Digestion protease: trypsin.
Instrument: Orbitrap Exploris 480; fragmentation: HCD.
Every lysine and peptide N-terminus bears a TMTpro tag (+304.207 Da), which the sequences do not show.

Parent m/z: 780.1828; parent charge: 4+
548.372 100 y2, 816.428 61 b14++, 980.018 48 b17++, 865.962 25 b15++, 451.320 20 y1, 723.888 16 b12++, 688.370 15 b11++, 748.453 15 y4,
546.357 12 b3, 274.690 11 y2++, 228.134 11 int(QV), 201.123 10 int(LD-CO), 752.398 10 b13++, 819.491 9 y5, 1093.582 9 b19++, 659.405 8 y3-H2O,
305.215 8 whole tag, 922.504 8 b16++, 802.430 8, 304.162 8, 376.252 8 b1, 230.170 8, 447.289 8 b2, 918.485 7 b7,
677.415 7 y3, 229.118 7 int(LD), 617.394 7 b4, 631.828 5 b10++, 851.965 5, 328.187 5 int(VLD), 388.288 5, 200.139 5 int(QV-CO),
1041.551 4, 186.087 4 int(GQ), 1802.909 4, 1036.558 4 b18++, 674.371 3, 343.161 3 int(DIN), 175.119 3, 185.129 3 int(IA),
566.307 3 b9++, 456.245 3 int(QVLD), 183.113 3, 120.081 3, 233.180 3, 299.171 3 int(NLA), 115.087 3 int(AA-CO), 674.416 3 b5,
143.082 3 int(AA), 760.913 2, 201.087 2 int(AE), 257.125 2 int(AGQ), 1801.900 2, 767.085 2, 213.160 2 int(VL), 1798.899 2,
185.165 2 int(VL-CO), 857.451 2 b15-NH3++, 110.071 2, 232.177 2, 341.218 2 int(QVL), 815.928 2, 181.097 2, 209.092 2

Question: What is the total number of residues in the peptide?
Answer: Residues: 25.

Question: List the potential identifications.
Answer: AAVAGEDGRMIAGQVLDINLAAEPK
Match confidence: near certain, 99%
Alternative assignments: n/a

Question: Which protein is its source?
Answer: Heterogeneous nuclear ribonucleoproteins C1/C2 (HNRNPC, P07910), residues 65 to 89.